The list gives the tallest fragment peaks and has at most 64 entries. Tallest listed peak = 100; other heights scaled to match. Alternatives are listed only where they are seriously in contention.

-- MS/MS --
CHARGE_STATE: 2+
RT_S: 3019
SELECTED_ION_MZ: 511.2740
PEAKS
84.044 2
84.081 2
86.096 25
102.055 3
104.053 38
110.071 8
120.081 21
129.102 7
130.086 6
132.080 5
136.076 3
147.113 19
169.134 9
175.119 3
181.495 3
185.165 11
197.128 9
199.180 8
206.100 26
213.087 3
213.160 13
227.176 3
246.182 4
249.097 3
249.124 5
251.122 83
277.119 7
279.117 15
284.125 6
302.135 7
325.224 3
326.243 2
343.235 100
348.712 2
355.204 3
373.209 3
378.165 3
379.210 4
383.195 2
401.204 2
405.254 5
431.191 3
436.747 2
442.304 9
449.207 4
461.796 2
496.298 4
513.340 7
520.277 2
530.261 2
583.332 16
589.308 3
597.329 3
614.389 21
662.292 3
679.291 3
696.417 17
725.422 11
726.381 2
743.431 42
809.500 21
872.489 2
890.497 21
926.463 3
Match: MFETAVPVK
Certainty: high, 99%
Alternatives: nothing close
Chemical formula: C47H76N10O13S | Precursor error: +2.0 ppm | Share of listed intensity explained: 69% | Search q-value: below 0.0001 | Organism: Toxoplasma gondii | Observed mass: 1020.533 Da
Matched peaks: imm E-H2O at 84.044; imm K-NH3 at 84.081; imm E at 102.055; imm M at 104.053; imm F at 120.081; y1-H2O at 129.102; y1-NH3 at 130.086; y1 at 147.113; VP-CO internal at 169.134; VP internal at 197.128; y2 at 246.182; FE-CO internal at 249.124; a2 at 251.122; FE internal at 277.119; b2 at 279.117; ETA-H2O internal at 284.125; ETA internal at 302.135; y3-H2O at 325.224; y3 at 343.235; FET internal at 378.165; ETAV internal at 401.204; y8-H2O^2+ at 436.747; y4 at 442.304; FETA internal at 449.207; y5 at 513.340; y6 at 614.389; y7-H2O at 725.422; y7 at 743.431; y8-H2O at 872.489; y8 at 890.497

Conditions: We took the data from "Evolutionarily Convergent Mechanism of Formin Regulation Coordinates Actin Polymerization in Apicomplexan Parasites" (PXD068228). The sample originates from Toxoplasma gondii ME49. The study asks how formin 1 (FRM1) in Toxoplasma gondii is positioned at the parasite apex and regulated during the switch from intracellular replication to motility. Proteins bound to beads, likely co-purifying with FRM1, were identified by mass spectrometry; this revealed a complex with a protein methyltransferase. Sample conditions: strain: ME49; extract: in-gel tryptic digest. Digestion: trypsin. Data were collected on Orbitrap Eclipse.